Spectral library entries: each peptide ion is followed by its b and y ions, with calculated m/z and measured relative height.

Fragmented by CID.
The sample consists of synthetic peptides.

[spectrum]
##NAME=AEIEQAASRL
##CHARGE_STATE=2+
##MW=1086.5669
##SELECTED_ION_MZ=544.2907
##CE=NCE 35
| m/z | rel_int | annotation |
| :-: | :-: | :-: |
| 201.087 | 40 | b2 |
| 288.203 | 40 | y2 |
| 314.171 | 30 | b3 |
| 375.235 | 100 | y3 |
| 443.214 | 70 | b4 |
| 444.251 | 90 | y8²⁺ |
| 446.272 | 120 | y4 |
| 478.743 | 999 | b9²⁺ |
| 517.309 | 80 | y5 |
| 571.272 | 30 | b5 |
| 642.309 | 60 | b6 |
| 645.368 | 80 | y6 |
| 713.346 | 70 | b7 |
| 774.410 | 90 | y7 |
| 800.378 | 30 | b8 |
| 887.495 | 60 | y8 |
| 956.480 | 40 | b9 |

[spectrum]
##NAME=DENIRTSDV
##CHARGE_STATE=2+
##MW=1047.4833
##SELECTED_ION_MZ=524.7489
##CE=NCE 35
| m/z | rel_int | annotation |
| :-: | :-: | :-: |
| 233.113 | 260 | y2 |
| 245.077 | 340 | b2 |
| 320.145 | 50 | y3 |
| 359.120 | 240 | b3 |
| 365.180 | 20 | b6²⁺ |
| 402.714 | 40 | y7²⁺ |
| 408.696 | 30 | b7²⁺ |
| 421.193 | 360 | y4 |
| 466.209 | 999 | b8²⁺ |
| 467.235 | 519 | y8²⁺ |
| 472.204 | 390 | b4 |
| 577.294 | 919 | y5 |
| 628.305 | 599 | b5 |
| 690.378 | 250 | y6 |
| 729.353 | 170 | b6 |
| 804.421 | 759 | y7 |
| 816.385 | 500 | b7 |
| 931.412 | 430 | b8 |
| 933.464 | 20 | y8 |

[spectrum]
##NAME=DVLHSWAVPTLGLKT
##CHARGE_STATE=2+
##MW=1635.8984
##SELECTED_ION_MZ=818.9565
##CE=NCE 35
| m/z | rel_int | annotation |
| :-: | :-: | :-: |
| 248.160 | 30 | y2 |
| 418.266 | 60 | y4 |
| 454.735 | 20 | b8²⁺ |
| 465.246 | 180 | b4 |
| 531.350 | 60 | y5 |
| 552.278 | 190 | b5 |
| 553.785 | 40 | b10²⁺ |
| 610.327 | 220 | b11²⁺ |
| 632.398 | 20 | y6 |
| 638.838 | 50 | b12²⁺ |
| 655.367 | 420 | y12²⁺ |
| 695.380 | 20 | b13²⁺ |
| 711.909 | 210 | y13²⁺ |
| 729.451 | 999 | y7 |
| 738.357 | 130 | b6 |
| 759.427 | 40 | b14²⁺ |
| 761.443 | 110 | y14²⁺ |
| 809.394 | 470 | b7 |
| 828.519 | 170 | y8 |
| 899.556 | 350 | y9 |
| 908.462 | 949 | b8 |
| 1005.515 | 20 | b9 |
| 1085.635 | 370 | y10 |
| 1106.563 | 40 | b10 |
| 1172.667 | 619 | y11 |
| 1219.647 | 100 | b11 |
| 1276.668 | 80 | b12 |
| 1309.726 | 80 | y12 |
| 1389.753 | 280 | b13 |

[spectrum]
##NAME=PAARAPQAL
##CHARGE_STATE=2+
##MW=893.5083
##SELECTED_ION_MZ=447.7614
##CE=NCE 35
| m/z | rel_int | annotation |
| :-: | :-: | :-: |
| 132.102 | 20 | y1 |
| 169.097 | 30 | b2 |
| 203.139 | 130 | y2 |
| 346.696 | 390 | b7²⁺ |
| 382.214 | 999 | b8²⁺ |
| 396.235 | 70 | b4 |
| 428.250 | 120 | y4 |
| 467.272 | 140 | b5 |
| 499.287 | 50 | y5 |
| 564.325 | 20 | b6 |
| 655.389 | 30 | y6 |
| 692.384 | 300 | b7 |
| 726.426 | 110 | y7 |
| 763.421 | 90 | b8 |

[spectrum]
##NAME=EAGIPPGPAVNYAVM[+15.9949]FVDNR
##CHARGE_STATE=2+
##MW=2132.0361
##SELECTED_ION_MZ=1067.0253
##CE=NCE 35
| m/z | rel_int | annotation |
| :-: | :-: | :-: |
| 797.361 | 16 | y6 |
| 881.933 | 999 | y16²⁺ |
| 967.467 | 31 | y8 |
| 1244.573 | 16 | y10 |
| 1762.858 | 47 | y16 |

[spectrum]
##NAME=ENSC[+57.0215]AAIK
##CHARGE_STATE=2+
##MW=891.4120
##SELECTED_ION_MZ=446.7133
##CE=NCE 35
| m/z | rel_int | annotation |
| :-: | :-: | :-: |
| 147.113 | 931 | y1 |
| 201.639 | 23 | y4²⁺ |
| 244.093 | 182 | b2 |
| 260.197 | 772 | y2 |
| 325.171 | 272 | y6²⁺ |
| 331.234 | 999 | y3 |
| 382.192 | 295 | y7²⁺ |
| 402.271 | 954 | y4 |
| 491.155 | 136 | b4 |
| 562.193 | 363 | b5 |
| 633.230 | 68 | b6 |
| 649.334 | 500 | y6 |
| 746.314 | 386 | b7 |
| 763.377 | 45 | y7 |

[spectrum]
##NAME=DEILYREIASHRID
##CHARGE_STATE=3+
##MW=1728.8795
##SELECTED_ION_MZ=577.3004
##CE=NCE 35
| m/z | rel_int | annotation |
| :-: | :-: | :-: |
| 245.077 | 170 | b2 |
| 270.648 | 20 | y4²⁺ |
| 314.164 | 50 | y5²⁺ |
| 349.683 | 50 | y6²⁺ |
| 358.161 | 100 | b3 |
| 395.708 | 240 | b6²⁺ |
| 403.230 | 30 | y3 |
| 406.225 | 50 | y7²⁺ |
| 460.230 | 30 | b7²⁺ |
| 471.245 | 40 | b4 |
| 516.772 | 30 | b8²⁺ |
| 540.289 | 70 | y4 |
| 548.797 | 190 | y9²⁺ |
| 552.290 | 20 | b9²⁺ |
| 595.806 | 50 | b10²⁺ |
| 627.321 | 180 | y5 |
| 630.328 | 310 | y10²⁺ |
| 686.870 | 999 | y11²⁺ |
| 698.358 | 220 | y6 |
| 742.386 | 50 | b12²⁺ |
| 743.412 | 809 | y12²⁺ |
| 790.409 | 10 | b6 |
| 811.442 | 20 | y7 |
| 919.452 | 120 | b7 |
| 1032.536 | 30 | b8 |
| 1103.573 | 20 | b9 |

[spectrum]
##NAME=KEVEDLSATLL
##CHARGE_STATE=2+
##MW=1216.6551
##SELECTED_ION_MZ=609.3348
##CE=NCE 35
| m/z | rel_int | annotation |
| :-: | :-: | :-: |
| 245.186 | 333 | y2 |
| 346.234 | 143 | y3 |
| 357.213 | 95 | b3 |
| 417.271 | 95 | y4 |
| 486.256 | 333 | b4 |
| 487.245 | 761 | b9²⁺ |
| 504.303 | 285 | y5 |
| 543.787 | 761 | b10²⁺ |
| 617.387 | 48 | y6 |
| 714.367 | 666 | b6 |
| 732.414 | 48 | y7 |
| 801.399 | 238 | b7 |
| 861.456 | 48 | y8 |
| 872.436 | 380 | b8 |
| 973.484 | 999 | b9 |
| 1086.568 | 333 | b10 |

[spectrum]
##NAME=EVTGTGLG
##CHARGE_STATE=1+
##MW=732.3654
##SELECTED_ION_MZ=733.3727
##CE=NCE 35
| m/z | rel_int | annotation |
| :-: | :-: | :-: |
| 347.193 | 41 | y4 |
| 404.214 | 102 | y5 |
| 488.235 | 163 | b5 |
| 505.262 | 550 | y6 |
| 545.257 | 184 | b6 |
| 604.330 | 20 | y7 |
| 658.341 | 999 | b7 |

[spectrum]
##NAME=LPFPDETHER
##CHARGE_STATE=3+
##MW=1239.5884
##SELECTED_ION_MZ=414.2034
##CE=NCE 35
| m/z | rel_int | annotation |
| :-: | :-: | :-: |
| 211.144 | 138 | b2 |
| 271.638 | 276 | y4²⁺ |
| 304.162 | 34 | y2 |
| 336.159 | 103 | y5²⁺ |
| 358.213 | 69 | b3 |
| 441.220 | 34 | y3 |
| 442.199 | 689 | y7²⁺ |
| 515.733 | 999 | y8²⁺ |
| 542.268 | 34 | y4 |
| 564.259 | 930 | y9²⁺ |
| 570.292 | 69 | b5 |
| 699.335 | 103 | b6 |
| 883.390 | 138 | y7 |

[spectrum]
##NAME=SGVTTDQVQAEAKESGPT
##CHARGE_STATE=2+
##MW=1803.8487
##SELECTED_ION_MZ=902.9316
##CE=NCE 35
| m/z | rel_int | annotation |
| :-: | :-: | :-: |
| 274.140 | 60 | y3 |
| 345.177 | 50 | b4 |
| 361.172 | 80 | y4 |
| 446.225 | 40 | b5 |
| 490.214 | 90 | y5 |
| 561.251 | 100 | b6 |
| 618.309 | 719 | y6 |
| 680.323 | 10 | y13²⁺ |
| 689.346 | 999 | y7 |
| 722.849 | 40 | b14²⁺ |
| 730.847 | 80 | y14²⁺ |
| 766.365 | 100 | b15²⁺ |
| 781.371 | 350 | y15²⁺ |
| 788.378 | 440 | b8 |
| 794.876 | 110 | b16²⁺ |
| 818.389 | 659 | y8 |
| 830.905 | 80 | y16²⁺ |
| 843.402 | 200 | b17²⁺ |
| 859.416 | 30 | y17²⁺ |
| 889.426 | 689 | y9 |
| 916.437 | 190 | b9 |
| 987.474 | 340 | b10 |
| 1017.485 | 769 | y10 |
| 1116.553 | 849 | y11 |
| 1187.554 | 460 | b12 |
| 1244.612 | 270 | y12 |
| 1315.649 | 200 | b13 |
| 1359.639 | 250 | y13 |
| 1444.691 | 390 | b14 |
| 1460.686 | 140 | y14 |
| 1531.724 | 480 | b15 |
| 1561.734 | 40 | y15 |
| 1588.745 | 519 | b16 |

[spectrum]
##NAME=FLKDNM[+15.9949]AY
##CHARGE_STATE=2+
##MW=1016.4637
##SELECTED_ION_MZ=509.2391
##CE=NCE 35
| m/z | rel_int | annotation |
| :-: | :-: | :-: |
| 182.081 | 350 | y1 |
| 253.118 | 200 | y2 |
| 261.160 | 310 | b2 |
| 383.184 | 170 | b6²⁺ |
| 389.255 | 60 | b3 |
| 400.154 | 30 | y3 |
| 418.702 | 659 | b7²⁺ |
| 435.705 | 20 | y7²⁺ |
| 504.282 | 30 | b4 |
| 618.325 | 30 | b5 |
| 629.224 | 70 | y5 |
| 757.319 | 999 | y6 |
| 765.360 | 290 | b6 |
| 836.397 | 769 | b7 |
| 870.403 | 50 | y7 |